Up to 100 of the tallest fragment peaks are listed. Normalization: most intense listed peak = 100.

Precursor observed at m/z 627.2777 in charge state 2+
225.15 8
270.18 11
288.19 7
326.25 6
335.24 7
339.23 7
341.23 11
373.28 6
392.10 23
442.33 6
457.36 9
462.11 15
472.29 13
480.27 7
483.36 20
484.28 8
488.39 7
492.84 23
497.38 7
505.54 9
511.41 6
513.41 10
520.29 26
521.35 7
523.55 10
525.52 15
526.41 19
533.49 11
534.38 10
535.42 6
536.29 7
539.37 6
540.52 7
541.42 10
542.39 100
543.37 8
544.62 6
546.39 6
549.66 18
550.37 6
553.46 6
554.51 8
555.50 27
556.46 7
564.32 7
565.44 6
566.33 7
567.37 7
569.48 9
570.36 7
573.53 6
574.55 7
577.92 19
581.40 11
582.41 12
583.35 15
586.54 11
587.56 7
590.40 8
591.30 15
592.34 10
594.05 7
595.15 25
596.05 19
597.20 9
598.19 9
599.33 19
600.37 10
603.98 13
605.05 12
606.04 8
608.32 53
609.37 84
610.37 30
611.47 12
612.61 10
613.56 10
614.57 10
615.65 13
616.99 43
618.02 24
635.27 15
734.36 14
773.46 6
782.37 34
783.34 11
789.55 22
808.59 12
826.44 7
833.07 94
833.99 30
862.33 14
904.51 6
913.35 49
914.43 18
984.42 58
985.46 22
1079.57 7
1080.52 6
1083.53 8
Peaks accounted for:
y2 335.24
y4 520.29
y5 635.27
y6 782.37
y7 913.35
y7 2+ 457.36
y8 984.42
y8 2+ 492.84
y9 1083.53
y9 2+ 542.39
y10 2+ 577.92
b3 270.18
b4 341.23
b5 472.29
b7 734.36
b8 862.33
b10 1079.57
y3 or y6 2+ 392.10
y4 M+1 521.35
y6 M+1 783.34
y7 M+1 914.43
y8 M+1 985.46
Ranked matches:
* VAVAMM[Oxidation]DQGC[Carbamidomethyl]R (90%)
Molecular formula: C48H84N16O17S3 | Calculated mass: 1252.5362 Da | Backbone bonds with an ion: 10 of 10 | Source protein: Stabilin-1 (STAB1, Q9NY15) | Protein positions: 378-388 | Organism: Homo sapiens | Measured neutral mass: 1252.541 Da

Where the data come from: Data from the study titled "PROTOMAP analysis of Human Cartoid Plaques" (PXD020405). The sample material stems from Homo sapiens. Recorded for this sample: material: carotid atherosclerotic plaque tissue; clinical group: carotid atherosclerosis; method: SDS-PAGE in-gel tryptic digest, label-free LC-MS/MS; fraction: gel band 3. Proteolysis was carried out with trypsin. Tandem mass spectra were obtained by CID. Fragment m/z values are accurate only to about 0.5.